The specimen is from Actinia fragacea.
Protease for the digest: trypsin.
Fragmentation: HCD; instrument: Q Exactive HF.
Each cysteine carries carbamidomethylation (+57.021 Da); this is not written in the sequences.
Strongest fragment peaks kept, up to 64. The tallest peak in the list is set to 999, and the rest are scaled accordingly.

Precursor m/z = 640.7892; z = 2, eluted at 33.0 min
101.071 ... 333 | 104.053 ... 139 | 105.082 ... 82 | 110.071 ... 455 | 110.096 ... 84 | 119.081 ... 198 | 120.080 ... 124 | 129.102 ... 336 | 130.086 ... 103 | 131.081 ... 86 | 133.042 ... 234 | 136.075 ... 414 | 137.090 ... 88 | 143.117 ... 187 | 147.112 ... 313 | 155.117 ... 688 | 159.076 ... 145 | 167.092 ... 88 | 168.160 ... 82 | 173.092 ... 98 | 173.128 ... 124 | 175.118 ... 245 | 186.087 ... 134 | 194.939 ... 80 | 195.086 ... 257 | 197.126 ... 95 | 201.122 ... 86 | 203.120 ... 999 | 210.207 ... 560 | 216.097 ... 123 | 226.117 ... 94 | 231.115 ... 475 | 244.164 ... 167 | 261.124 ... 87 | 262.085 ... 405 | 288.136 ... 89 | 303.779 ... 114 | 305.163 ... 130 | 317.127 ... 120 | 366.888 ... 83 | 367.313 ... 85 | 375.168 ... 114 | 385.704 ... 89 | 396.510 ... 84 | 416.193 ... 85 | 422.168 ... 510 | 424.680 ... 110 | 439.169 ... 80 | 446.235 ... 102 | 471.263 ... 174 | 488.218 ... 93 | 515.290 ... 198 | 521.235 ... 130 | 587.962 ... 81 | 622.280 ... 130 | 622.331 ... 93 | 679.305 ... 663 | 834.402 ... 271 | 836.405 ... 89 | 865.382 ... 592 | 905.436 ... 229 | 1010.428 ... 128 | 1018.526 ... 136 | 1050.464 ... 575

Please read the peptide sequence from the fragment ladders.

Neutral precursor mass: 1279.564 Da, from m/z 640.7892 at charge 2+.

y ions read from the C-terminal end; the starting point is water plus a proton (19.018):
y1 147.112: +128.094 = K
y3 422.168: +275.056 = a gap that fits C(+57.02) + D (order open)
y4 521.235: +99.067 = V
y5 622.280: +101.045 = T
y6 679.305: +57.025 = G
y7 865.382: +186.077 = W
y9 1050.464: +185.082 = a gap that fits A + N, or G + Q (order open)
MH+ exceeds the last y ion by 230.11, corresponding to a gap that fits E + T, or M + V (order open)

Take a proton (1.007) as the start and read the b series from the N-terminus:
b2 231.115: +230.108 = a gap that fits E + T, or M + V (order open)
b3 288.136: +57.021 = G
b4 416.193: +128.057 = Q

These singly charged ions give only part of the sequence: <gap 230.108>GQWGTV<gap 275.056>K.

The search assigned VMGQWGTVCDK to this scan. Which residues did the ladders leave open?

The gap of 230.108 is VM, calculated 230.109.
The gap of 275.056 is C(cam)D, calculated 275.058.
The peptide's calculated mass is 1279.569 Da.

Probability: 0.99
Assignments: 147.112 [y1] | 422.168 [y3] | 521.235 [y4] | 622.280 [y5] | 679.305 [y6] | 865.382 [y7] | 1050.464 [y9] | 231.115 [b2] | 288.136 [b3] | 416.193 [b4] | 129.102 [y1-H2O] | 130.086 [y1-NH3] | 424.680 [y7-NH3 2+] | 488.218 [y8-H2O 2+] | 203.120 [a2] | 317.127 [internal MGQ] | 101.071 [Imm-Q] | 104.053 [Imm-M] | 133.042 [Imm-C(cam)]